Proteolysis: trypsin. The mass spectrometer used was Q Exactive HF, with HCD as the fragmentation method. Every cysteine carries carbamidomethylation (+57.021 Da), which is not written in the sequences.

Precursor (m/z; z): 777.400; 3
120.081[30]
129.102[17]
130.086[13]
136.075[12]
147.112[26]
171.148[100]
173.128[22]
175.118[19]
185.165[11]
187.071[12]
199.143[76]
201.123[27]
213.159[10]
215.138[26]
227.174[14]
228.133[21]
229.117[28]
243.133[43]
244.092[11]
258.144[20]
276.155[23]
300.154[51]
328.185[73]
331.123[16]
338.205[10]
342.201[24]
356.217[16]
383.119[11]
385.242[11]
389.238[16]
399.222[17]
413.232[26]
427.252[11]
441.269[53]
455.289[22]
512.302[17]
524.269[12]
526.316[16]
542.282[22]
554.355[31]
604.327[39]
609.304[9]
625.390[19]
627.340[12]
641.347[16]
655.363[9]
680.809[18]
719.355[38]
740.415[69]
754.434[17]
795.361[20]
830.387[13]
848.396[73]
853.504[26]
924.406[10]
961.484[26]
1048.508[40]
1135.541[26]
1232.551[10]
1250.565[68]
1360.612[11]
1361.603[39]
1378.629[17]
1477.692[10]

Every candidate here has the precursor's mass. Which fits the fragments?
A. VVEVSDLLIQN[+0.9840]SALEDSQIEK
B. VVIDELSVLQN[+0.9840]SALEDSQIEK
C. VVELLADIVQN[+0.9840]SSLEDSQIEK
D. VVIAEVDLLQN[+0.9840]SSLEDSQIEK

The answer is VVELLADIVQN[+0.9840]SSLEDSQIEK, option C. Compare the matched b and y ions: 10 for A, 9 for B, 19 for C and 13 for D.

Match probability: 0.99
Fragment ions: 171.148: a(2), 199.143: b(2), 328.185: b(3), 848.396: y(7), 740.415: b(7), 1250.565: y(11), 441.269: b(4), 300.154: LAD internal, 243.133: EL internal, 1048.508: y(9), 604.327: y(5), 1361.603: y(12)-NH3, 719.355: y(6), 554.355: b(5), 229.117: VE internal, 201.123: SL internal, 147.112: y(1), 1135.541: y(10), 215.138: EL-CO internal, 853.504: b(8), 961.484: y(8), 342.201: VEL internal, 276.155: y(2), 173.128: SL-CO internal, 228.133: VQ internal, 258.144: y(2)-H2O, 625.390: b(6), 680.809: y(12)-H2O^2, 129.102: y(1)-H2O, 399.222: ADIV internal, 1378.629: y(12), 389.238: y(3), 356.217: ELL internal, 331.123: QN[+0.9840]S internal, 227.174: LL internal, 830.387: y(7)-H2O, 130.086: y(1)-NH3, 187.071: AD internal, 427.252: ELLA internal, 1360.612: y(12)-H2O, 244.092: QN[+0.9840] internal, 185.165: IV-CO internal, 1477.692: y(13), 338.205: ELL-H2O internal, 213.159: IV internal, 1232.551: y(11)-H2O